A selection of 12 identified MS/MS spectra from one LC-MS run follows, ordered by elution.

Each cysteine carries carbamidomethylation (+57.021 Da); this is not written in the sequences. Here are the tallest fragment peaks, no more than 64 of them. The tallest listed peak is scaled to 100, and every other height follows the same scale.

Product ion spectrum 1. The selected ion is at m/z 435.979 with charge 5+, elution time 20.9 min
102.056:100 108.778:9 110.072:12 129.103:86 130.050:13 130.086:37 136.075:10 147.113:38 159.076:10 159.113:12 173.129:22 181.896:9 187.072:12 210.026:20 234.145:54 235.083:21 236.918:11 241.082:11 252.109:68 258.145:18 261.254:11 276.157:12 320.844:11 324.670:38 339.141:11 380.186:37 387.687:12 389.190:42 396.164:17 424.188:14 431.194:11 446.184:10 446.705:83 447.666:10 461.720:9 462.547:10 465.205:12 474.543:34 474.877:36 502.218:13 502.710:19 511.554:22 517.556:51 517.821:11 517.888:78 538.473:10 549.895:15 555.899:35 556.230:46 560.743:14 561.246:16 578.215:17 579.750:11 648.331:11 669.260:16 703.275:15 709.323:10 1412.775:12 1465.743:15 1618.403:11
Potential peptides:
* NHSGN[Deamidated]DERDEEDEERESK (confident, 98%)
Labelled peaks:
102.056 imm(E)
129.103 y1-H2O
446.705 y7 2+
517.888 y12 3+ M+1
252.109 b2
234.145 y2
517.556 y12 3+
556.230 y13 3+ M+1
389.190 y6 2+
147.113 y1
324.670 y5 2+
380.186 y6-H2O 2+
130.086 y1-NH3
474.877 y11 3+ M+1
555.899 y13 3+
474.543 y11 3+
235.083 b2-NH3
502.710 y8-NH3 2+
578.215 b10 2+
396.164 b4
502.218 y8-H2O 2+
110.072 imm(H)
339.141 b3
648.331 y5
447.666 b8-NH3 2+

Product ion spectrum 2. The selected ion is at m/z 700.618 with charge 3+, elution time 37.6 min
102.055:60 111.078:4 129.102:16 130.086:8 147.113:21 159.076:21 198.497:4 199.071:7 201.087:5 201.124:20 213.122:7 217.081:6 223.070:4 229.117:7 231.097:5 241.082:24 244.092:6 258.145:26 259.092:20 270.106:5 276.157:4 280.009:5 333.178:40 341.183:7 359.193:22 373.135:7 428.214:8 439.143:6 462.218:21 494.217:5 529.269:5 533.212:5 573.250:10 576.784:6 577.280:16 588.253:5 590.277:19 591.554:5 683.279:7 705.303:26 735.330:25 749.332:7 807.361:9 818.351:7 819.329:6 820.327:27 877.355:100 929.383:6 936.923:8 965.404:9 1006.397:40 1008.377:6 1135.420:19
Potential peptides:
* TGVTSTSDSEEEGDDQEGEK (confident, 99%)
Labelled peaks:
877.355 y8
102.055 imm(E)
1006.397 y9
333.178 y3
820.327 y7
705.303 y6
258.145 b3
241.082 int(EE-H2O)
359.193 b4
147.113 y1
159.076 b2
462.218 y4
201.124 int(VT)
259.092 int(EE)
590.277 y5
129.102 y1-H2O
573.250 y5-NH3
965.404 b10
428.214 b5-H2O
130.086 y1-NH3
749.332 b8
341.183 b4-H2O
373.135 int(DQE)
818.351 b9-H2O
199.071 int(SE-H2O)
244.092 int(DQ)
217.081 int(SE)
231.097 int(EE-CO)
529.269 b6-H2O
276.157 y2

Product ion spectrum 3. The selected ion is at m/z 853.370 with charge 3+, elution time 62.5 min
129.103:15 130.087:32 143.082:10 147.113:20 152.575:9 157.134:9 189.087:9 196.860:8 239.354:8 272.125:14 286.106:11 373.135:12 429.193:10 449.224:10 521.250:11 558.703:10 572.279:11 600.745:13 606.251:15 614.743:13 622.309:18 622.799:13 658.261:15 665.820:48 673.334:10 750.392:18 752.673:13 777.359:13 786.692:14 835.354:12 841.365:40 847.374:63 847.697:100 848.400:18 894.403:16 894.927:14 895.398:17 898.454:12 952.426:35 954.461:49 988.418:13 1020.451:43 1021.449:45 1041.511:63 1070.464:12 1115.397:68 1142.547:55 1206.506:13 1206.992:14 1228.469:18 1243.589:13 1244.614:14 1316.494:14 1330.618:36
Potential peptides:
* DSTSQHDDDNISTTSGFSSRASDK (probable, 90%)
Labelled peaks:
847.697 prec-NH3 3+
1115.397 b10
1041.511 y10
847.374 prec-H2O 3+
1142.547 y11
954.461 y9
665.820 y13 2+
1020.451 y19 2+
1330.618 y13
130.087 y1-NH3
147.113 y1
1228.469 b11
622.309 y12 2+
894.403 y17 2+
129.103 y1-H2O
658.261 b12 2+
614.743 b11 2+
1206.506 b23 2+
1243.589 y12
373.135 b4-H2O
521.250 y10 2+
286.106 b3-H2O
449.224 y8 2+
189.087 int(ST)

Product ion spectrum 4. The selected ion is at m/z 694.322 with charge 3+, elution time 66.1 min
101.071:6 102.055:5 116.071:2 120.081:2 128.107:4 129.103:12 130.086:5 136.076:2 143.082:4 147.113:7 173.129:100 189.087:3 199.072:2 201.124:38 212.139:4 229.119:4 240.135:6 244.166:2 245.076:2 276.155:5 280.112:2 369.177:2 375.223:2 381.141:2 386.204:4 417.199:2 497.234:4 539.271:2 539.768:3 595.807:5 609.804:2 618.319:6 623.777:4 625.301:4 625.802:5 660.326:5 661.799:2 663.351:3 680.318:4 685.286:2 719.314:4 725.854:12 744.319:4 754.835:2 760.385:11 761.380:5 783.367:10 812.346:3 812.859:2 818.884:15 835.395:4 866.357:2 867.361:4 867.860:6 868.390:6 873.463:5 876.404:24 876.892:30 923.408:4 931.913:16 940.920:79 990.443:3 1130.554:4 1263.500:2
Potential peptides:
* TVEDADMELTSRDEGERK (confident, 99%)
Labelled peaks:
173.129 a2
940.920 y16 2+
201.124 b2
876.404 y15 2+
931.913 y16-H2O 2+
818.884 y14 2+
725.854 y12 2+
129.103 y1-H2O
783.367 y13 2+
147.113 y1
618.319 y5
595.807 y10 2+
102.055 imm(E)
660.326 y11 2+
130.086 y1-NH3
229.119 int(VE)
990.443 y17 2+
189.087 int(TS)
245.076 int(ED)
539.271 y9 2+

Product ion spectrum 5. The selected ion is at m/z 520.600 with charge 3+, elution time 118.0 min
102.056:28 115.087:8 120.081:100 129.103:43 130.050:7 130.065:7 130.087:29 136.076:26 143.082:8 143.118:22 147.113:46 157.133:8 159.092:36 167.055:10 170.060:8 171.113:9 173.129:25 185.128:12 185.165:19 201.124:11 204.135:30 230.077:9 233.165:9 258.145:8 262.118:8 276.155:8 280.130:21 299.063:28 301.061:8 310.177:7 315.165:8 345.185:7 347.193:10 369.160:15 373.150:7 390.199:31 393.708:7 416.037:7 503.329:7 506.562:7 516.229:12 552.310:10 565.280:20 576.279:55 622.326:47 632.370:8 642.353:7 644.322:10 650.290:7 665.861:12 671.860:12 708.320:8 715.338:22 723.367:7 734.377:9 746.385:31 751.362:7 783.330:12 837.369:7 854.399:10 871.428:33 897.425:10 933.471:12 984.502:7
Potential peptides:
* NDIRDTVGIWGEGK (confident, 99%)
Labelled peaks:
576.279 y5
147.113 y1
129.103 y1-H2O
159.092 imm(W)
871.428 b8
746.385 y7
390.199 y4
204.135 y2
130.087 y1-NH3
102.056 imm(E)
715.338 b6
280.130 y5-NH3 2+
665.861 y12 2+
854.399 b8-NH3
230.077 b2
315.165 a3
258.145 int(TVG)
373.150 int(WGE)
723.367 y13 2+
345.185 y6 2+

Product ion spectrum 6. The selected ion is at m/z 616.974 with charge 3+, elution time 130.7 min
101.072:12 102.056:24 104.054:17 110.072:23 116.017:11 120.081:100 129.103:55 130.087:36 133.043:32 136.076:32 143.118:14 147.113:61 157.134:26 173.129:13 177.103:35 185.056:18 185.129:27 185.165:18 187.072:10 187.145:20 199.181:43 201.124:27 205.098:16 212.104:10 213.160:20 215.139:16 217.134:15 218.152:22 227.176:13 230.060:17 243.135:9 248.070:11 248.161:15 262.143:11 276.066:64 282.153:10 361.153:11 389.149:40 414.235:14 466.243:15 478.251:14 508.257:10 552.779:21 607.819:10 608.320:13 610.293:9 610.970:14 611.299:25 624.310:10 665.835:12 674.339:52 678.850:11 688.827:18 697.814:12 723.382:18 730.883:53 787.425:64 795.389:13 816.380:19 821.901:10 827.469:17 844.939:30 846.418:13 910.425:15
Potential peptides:
* CDLIDVREVMERDAK (probable, 90%)
Labelled peaks:
787.425 y13 2+
276.066 b2
147.113 y1
129.103 y1-H2O
730.883 y12 2+
674.339 y11 2+
199.181 int(LI-CO)
389.149 b3
130.087 y1-NH3
133.043 a1
844.939 y14 2+
201.124 y2-NH3
611.299 prec-NH3 3+
102.056 imm(E)
218.152 y2
816.380 b13 2+
104.054 imm(M)
610.970 prec-H2O 3+
227.176 int(LI)
608.320 y10-H2O 2+ M+1
248.070 a2
361.153 a3
607.819 y10-H2O 2+
187.072 int(DA)

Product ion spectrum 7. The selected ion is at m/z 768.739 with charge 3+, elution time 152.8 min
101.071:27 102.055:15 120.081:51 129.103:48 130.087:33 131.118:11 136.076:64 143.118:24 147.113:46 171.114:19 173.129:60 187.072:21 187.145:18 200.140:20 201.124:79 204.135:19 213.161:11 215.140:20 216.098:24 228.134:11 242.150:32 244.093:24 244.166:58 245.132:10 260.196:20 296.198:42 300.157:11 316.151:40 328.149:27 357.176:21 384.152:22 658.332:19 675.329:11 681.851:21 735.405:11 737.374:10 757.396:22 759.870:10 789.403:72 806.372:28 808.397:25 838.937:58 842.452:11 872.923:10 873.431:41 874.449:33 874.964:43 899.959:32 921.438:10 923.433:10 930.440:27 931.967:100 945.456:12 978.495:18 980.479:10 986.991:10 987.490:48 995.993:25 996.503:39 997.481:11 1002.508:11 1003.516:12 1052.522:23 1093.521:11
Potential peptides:
* LSLQDAVSQGVIDQDM[Oxidation]ATRLK (confident, 99%)
Labelled peaks:
931.967 y17 2+
201.124 b2
789.403 y14 2+
173.129 a2
838.937 y15 2+
129.103 y1-H2O
987.490 y18-NH3 2+
147.113 y1
296.198 b3-H2O
996.503 y18 2+ M+1
874.449 y16 2+
130.087 y1-NH3
899.959 y17-CH4SO 2+
242.150 int(LQ)
101.071 imm(Q)
995.993 y18 2+
244.093 int(QD)
143.118 int(AV-CO)
216.098 int(SQ)
1052.522 y19 2+
757.396 y14-CH4SO 2+
681.851 y12 2+
357.176 int(LQD)
187.072 int(DA)
260.196 y2
200.140 y3-NH3 2+
171.114 int(AV)
978.495 y8
213.161 int(VI)
842.452 y16-CH4SO 2+
1093.521 y9
735.405 y6
986.991 y18-H2O 2+
737.374 y13-NH3 2+

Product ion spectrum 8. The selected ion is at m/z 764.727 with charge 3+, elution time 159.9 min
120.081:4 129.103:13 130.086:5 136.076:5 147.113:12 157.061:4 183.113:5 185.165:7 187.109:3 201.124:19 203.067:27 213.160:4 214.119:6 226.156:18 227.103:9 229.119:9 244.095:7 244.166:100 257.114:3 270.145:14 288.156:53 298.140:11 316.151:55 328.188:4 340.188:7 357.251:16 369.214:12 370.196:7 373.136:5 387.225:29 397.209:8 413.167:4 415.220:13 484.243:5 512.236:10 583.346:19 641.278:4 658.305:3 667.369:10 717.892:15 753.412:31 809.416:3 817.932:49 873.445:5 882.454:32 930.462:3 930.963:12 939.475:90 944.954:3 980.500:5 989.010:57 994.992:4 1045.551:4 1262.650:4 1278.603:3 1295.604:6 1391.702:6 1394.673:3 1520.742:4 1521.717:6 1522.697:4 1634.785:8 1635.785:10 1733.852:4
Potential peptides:
* SDLVNEEATGQFRVYPELPK (confident, 99%)
Labelled peaks:
244.166 y2
939.475 y16 2+
989.010 y17 2+
316.151 b3
288.156 a3
817.932 y14 2+
882.454 y15 2+
753.412 y13 2+
387.225 a4
203.067 b2
201.124 int(DL-CO)
583.346 y5
226.156 y2-H2O
357.251 y3
717.892 y12 2+
129.103 y1-H2O
415.220 b4
147.113 y1
930.963 y16-NH3 2+
298.140 b3-H2O
512.236 b5-NH3
667.369 y11 2+
227.103 int(PE)
229.119 int(DL)
397.209 b4-H2O
185.165 int(LV-CO)
244.095 int(NE)
340.188 int(PEL)
214.119 int(VN)
980.500 y17-NH3 2+
373.136 int(NEE)
873.445 y15-H2O 2+
136.076 imm(Y)
130.086 y1-NH3
328.188 int(DLV)
120.081 imm(F)
1045.551 y18 2+
641.278 b6-NH3
213.160 int(LV)
809.416 y14-NH3 2+
658.305 b6
930.462 y16-H2O 2+

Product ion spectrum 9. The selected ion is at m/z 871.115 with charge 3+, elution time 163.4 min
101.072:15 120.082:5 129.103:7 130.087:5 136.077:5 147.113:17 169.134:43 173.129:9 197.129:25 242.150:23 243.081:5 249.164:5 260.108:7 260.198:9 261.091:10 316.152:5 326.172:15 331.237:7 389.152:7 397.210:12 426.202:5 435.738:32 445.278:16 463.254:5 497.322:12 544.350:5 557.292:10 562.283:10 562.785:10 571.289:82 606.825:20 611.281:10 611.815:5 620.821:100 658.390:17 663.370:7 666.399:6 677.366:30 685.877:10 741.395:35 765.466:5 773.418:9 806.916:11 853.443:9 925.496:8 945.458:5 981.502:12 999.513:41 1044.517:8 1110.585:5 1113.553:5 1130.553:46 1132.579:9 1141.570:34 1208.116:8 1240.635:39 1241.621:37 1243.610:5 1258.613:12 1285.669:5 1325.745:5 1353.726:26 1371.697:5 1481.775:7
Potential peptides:
* PVEAIRVCSEVLQMEPDNVNALK (confident, 99%)
Labelled peaks:
620.821 b11 2+
571.289 b10 2+
1130.553 y10
169.134 a2
999.513 y9
1240.635 b11
741.395 b13 2+
1141.570 b10
435.738 y8 2+
677.366 b12 2+
1353.726 b12
197.129 b2
242.150 int(LQ)
658.390 y6
147.113 y1
445.278 y4
101.072 imm(Q)
326.172 b3
397.210 b4
1258.613 y11
981.502 y9-H2O
806.916 b14 2+
562.785 b10-H2O 2+ M+1
611.281 int(PDNVNA)
261.091 int(ME)
562.283 b10-H2O 2+
260.198 y2
773.418 y7
853.443 y8-NH3
1208.116 y21 2+
925.496 b8
260.108 int(VC)
129.103 y1-H2O
1481.775 b13
389.152 int(QME)
331.237 y3
666.399 b6
765.466 b7
1371.697 y12
611.815 b11-H2O 2+
544.350 y5
426.202 int(PDNV)
130.087 y1-NH3
243.081 int(ME-H2O)
316.152 int(SEV)
463.254 b8 2+

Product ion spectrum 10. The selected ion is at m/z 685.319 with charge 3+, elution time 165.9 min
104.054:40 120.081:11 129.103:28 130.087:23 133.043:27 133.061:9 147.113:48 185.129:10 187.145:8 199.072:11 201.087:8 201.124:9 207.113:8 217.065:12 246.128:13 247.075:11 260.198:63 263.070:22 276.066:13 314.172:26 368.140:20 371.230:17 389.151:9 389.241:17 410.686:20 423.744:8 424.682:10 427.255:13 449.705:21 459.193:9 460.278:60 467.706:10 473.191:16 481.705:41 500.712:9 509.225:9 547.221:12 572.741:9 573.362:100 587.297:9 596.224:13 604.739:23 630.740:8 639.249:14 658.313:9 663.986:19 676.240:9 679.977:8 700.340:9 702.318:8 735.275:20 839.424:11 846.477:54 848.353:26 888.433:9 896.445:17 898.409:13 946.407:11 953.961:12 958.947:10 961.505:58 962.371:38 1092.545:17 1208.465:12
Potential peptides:
* M[Oxidation]DNSRDLNMDCIIAEIK (confident, 99%)
Labelled peaks:
573.362 y5
260.198 y2
460.278 y4
961.505 y8
846.477 y7
147.113 y1
481.705 b8 2+
104.054 imm(M)
129.103 y1-H2O
133.043 imm(C(cam))
314.172 int(IAE)
848.353 b7
604.739 b10 2+
130.087 y1-NH3
263.070 b2
368.140 b6 2+
735.275 b6
663.986 prec-CH4SO 3+
371.230 y3-H2O
896.445 y15 2+
1092.545 y9
389.241 y3
473.191 b8-NH3 2+
427.255 int(IIAE)
596.224 b10-NH3 2+
898.409 b8-CH4SO
276.066 int(DC)
1208.465 b10
547.221 b9 2+
953.961 y16 2+
199.072 b2-CH4SO
247.075 int(MD)
839.424 y14 2+
424.682 b7 2+
185.129 int(IA)
389.151 int(DCI)
676.240 b11-NH3 2+
201.087 int(AE)
423.744 y7 2+

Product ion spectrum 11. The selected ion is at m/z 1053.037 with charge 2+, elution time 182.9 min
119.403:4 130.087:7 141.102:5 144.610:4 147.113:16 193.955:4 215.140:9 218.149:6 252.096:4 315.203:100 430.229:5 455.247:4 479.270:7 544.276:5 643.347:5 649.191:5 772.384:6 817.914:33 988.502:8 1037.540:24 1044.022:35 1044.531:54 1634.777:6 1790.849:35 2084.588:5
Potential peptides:
* ELVEPVSRFFEEVNDPAK (confident, 99%)
Labelled peaks:
315.203 y3
1044.531 prec-NH3 2+
1790.849 b15
1044.022 prec-H2O 2+
817.914 y14 2+
147.113 y1
215.140 a2
988.502 y17 2+
130.087 y1-NH3
218.149 y2
772.384 y7
643.347 y6
430.229 y4
544.276 y5

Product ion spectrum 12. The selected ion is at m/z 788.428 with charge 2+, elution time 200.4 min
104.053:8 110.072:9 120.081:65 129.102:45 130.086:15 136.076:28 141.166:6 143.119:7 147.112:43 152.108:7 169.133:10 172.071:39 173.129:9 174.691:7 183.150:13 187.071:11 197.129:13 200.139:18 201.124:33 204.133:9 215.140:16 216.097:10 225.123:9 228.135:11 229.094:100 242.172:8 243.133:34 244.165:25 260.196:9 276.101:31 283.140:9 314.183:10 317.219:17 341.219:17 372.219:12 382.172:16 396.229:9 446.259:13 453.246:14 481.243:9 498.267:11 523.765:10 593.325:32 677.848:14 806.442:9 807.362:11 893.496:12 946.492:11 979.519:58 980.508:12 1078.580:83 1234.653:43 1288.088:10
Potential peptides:
* NGGLGVVSDAIFELGK (confident, 99%)
Labelled peaks:
229.094 b3
1078.580 y10
120.081 imm(F)
979.519 y9
129.102 y1-H2O
1234.653 y12
147.112 y1
172.071 b2
243.133 int(EL)
593.325 y5
317.219 y3
215.140 int(EL-CO)
382.172 b5-NH3
130.086 y1-NH3
446.259 y4
228.135 int(GGL)
187.071 int(DA)
498.267 b6
225.123 int(EL-H2O)
481.243 b6-NH3
204.133 y2

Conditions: Origin (species): Homo sapiens. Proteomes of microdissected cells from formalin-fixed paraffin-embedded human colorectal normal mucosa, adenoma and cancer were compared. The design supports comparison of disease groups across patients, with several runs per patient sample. Peptides were produced with trypsin as the protease. Method used for fragmentation: HCD.